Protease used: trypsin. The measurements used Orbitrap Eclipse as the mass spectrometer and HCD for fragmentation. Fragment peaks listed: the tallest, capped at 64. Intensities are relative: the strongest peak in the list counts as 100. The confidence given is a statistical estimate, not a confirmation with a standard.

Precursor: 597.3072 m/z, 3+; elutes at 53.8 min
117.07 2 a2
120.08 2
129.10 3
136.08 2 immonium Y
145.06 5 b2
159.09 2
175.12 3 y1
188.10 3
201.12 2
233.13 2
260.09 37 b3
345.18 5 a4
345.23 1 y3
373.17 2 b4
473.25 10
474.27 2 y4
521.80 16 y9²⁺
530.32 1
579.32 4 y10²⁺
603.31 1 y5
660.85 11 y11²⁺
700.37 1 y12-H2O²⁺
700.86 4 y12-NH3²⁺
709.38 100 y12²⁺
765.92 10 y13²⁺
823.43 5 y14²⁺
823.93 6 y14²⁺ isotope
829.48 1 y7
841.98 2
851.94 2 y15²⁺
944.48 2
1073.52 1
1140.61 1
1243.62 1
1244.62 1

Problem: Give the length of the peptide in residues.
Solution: 16 residues long.

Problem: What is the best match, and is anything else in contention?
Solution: SGDLPYDGRLLEEAVR
Certainty: near certain, 99%
Other possibilities: nothing close